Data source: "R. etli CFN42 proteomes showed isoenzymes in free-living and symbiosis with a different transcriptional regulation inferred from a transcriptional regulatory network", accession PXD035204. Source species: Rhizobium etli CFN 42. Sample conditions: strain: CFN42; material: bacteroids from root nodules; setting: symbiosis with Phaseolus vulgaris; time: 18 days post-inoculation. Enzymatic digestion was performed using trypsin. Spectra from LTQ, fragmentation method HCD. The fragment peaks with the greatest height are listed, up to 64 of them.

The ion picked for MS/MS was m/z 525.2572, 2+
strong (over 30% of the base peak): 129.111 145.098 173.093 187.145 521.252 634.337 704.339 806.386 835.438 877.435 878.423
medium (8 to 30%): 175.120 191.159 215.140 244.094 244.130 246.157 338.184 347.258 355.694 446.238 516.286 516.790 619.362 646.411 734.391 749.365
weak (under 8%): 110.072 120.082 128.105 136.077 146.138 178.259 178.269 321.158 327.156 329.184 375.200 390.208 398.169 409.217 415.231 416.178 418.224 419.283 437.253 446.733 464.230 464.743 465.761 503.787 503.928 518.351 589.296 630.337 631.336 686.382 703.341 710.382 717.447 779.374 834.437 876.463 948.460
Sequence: TAAGDLGGTMR
Confidence: 0.99
Mods: none | Precursor mass error: +2.6 ppm | Cleavages seen: 8 of 10 | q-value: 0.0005 | Protein: CTP synthase (pyrG, Q2K871) | Position in protein: 429-439 | Taxon: Rhizobium etli | Neutral mass: 1048.500 Da | Order not fixed by the main ion series: G8-M10
Marked peaks: {"a2": 145.10, "b2": 173.09, "y1": 175.12, "internal-AGD": 244.09, "b3": 244.13, "internal-LGGT": 329.18, "b5-H2O": 398.17, "b5": 416.18, "y4": 464.23, "y5": 521.25, "y6": 634.34, "y7": 749.37, "y8": 806.39, "y10": 948.46}